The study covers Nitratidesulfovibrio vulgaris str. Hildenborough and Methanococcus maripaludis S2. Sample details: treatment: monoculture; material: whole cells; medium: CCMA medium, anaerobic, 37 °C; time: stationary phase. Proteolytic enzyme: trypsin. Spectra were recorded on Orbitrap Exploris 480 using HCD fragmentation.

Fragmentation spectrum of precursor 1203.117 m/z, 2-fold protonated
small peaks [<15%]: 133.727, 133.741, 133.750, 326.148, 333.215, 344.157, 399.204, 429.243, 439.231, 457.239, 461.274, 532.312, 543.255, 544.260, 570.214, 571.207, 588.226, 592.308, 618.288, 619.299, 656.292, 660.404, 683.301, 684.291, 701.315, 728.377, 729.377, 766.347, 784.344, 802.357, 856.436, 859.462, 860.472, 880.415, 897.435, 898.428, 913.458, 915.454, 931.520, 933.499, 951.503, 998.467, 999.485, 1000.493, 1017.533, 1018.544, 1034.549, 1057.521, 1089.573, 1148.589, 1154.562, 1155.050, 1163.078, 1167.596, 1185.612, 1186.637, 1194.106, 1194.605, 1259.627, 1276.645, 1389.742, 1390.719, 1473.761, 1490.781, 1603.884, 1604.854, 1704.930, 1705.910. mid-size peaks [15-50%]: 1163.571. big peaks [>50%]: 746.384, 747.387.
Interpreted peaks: 333.22 -> y3 +SVK; 461.27 -> y4 +Q; 532.31 -> y5 +A; 660.40 -> y6 +K; 933.50 -> y9 +GSE; 1034.55 -> y10 +T; 1148.59 -> y11 +N; 1276.65 -> y12 +Q; 1389.74 -> y13 +L; 1490.78 -> y14 +T; 1603.88 -> y15 +L; 1704.93 -> y16 +T; 1167.60 -> y22^2+; 588.23 -> b6; 701.32 -> b7 +I; 802.36 -> b8 +T; 915.45 -> b9 +L; 859.46 -> y8-NH3; 1017.53 -> y10-NH3; 1259.63 -> y12-NH3; 1473.76 -> y14-NH3; 951.50 -> y18-NH3^2+; 570.21 -> b6-H2O; 571.21 -> b6-NH3; 683.30 -> b7-H2O; 684.29 -> b7-NH3; 784.34 -> b8-H2O; 897.44 -> b9-H2O; 898.43 -> b9-NH3; 998.47 -> b10-H2O; 1194.11 -> prec-H2O^2+; 1194.61 -> prec-NH3^2+; 326.15 -> int. QNT-H2O; 344.16 -> int. QNT; 457.24 -> int. TLQN; 1018.54 -> y10-NH3 13C
Top candidate: AGDENTITLTLQNTGSEKAQSVK, probability 0.99
Mods: none | Calculated monoisotopic mass: 2404.2082 Da | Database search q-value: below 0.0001 | Organism: Methanococcus maripaludis